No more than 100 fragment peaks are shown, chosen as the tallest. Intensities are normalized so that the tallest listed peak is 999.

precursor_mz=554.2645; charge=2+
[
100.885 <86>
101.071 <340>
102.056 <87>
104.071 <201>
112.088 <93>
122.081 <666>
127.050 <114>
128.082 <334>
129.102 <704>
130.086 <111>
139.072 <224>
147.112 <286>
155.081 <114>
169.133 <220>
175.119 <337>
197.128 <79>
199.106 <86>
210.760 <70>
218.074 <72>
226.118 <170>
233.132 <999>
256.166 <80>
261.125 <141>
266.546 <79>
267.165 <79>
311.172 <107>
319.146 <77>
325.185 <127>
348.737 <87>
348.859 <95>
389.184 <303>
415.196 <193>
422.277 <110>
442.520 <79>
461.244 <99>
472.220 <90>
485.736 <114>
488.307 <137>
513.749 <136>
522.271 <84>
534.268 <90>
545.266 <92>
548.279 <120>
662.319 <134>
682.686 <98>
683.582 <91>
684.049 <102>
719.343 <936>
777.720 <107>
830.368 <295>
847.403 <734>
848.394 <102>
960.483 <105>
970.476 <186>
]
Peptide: M(+15.99)LQGNSSAQR - 0.99
Mods: oxidation on M1
Chemical formula: C42H74N16O17S
Mass error: +0.5 ppm
Intensity explained: 47%
Neutral mass: 1106.514 Da
Order not shown by the fragments: S7-Q9
Peak identities:
175.12 y1
461.24 y4
548.28 y5
662.32 y6
719.34 y7
847.40 y8
960.48 y9
261.13 b2
389.18 b3
830.37 y8-NH3
415.20 y8-H2O(2+)
197.13 b2-CH4SO
325.19 b3-CH4SO
233.13 a2
545.27 p-H2O(2+)
101.07 immonium Q
112.09 immonium R-NH3

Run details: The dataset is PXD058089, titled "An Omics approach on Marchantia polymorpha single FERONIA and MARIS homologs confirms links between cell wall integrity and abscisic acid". This one is from Marchantia polymorpha. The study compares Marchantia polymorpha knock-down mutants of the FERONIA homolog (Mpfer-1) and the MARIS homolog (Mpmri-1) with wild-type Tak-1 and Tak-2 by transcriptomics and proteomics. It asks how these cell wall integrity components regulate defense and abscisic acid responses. Conditions of this sample: run type: fraction series; material: thallus with rhizoids; pooled conditions: Tak-1, Tak-2, Mpfer-1, Mpmri-1; extract: strong cation exchange fractionation; fraction: SCX fraction 6. Cleaved with trypsin. Note that the data were acquired on Q Exactive Plus with HCD fragmentation.